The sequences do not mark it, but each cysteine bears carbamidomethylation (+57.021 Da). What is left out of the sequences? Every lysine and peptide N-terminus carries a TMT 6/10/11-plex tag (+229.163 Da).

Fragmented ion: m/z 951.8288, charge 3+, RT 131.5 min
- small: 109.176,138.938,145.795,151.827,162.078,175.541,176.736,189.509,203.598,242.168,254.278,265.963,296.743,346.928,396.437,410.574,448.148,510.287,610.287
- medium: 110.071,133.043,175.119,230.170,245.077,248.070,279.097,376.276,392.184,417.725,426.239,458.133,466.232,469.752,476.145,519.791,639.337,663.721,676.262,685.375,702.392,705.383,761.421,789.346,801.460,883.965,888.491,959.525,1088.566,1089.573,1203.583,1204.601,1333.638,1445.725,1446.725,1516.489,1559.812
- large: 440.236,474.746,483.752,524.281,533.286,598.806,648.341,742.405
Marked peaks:
m/z 175.119: y1
m/z 702.392: y8
m/z 801.460: y9
m/z 888.491: y10
m/z 959.525: y11
m/z 1088.566: y12
m/z 1445.725: y15
m/z 742.405: b5
m/z 440.236: b6^2
m/z 483.752: b7^2
m/z 533.286: b8^2
m/z 598.806: b9^2
m/z 648.341: b10^2
m/z 761.421: b12^2
m/z 474.746: b7-18^2
m/z 524.281: b8-18^2
m/z 639.337: b10-18^2
m/z 245.077: int(ED)
m/z 110.071: imm. H
m/z 230.170: intact tag
m/z 1446.725: y15 isotope
Proposed sequence: VQNNGHSVMVLLEDEASVTGGGLAAR - almost certain
Mods: only the fixed ones
Precursor error: -0.3 ppm
Intensity explained: 60%
Cleavages seen: 14 of 25
Species: Felis catus
Precursor neutral mass: 2852.465 Da
Stretches of unproven order: V1-G5, E13-D14, T19-A25

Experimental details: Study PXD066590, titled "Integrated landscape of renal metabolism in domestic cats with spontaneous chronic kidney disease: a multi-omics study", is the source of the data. Organism: Felis catus. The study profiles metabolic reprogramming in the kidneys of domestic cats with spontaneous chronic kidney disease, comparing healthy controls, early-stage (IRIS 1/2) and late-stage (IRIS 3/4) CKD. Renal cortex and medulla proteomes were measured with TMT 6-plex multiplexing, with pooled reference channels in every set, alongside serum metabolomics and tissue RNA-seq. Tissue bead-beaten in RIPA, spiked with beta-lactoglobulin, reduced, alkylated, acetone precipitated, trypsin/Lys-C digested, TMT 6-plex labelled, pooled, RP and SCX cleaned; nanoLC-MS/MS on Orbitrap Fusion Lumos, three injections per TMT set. Conditions of this sample: material: kidney medulla. Peptides were produced with trypsin as the protease. Measured on Orbitrap Fusion Lumos.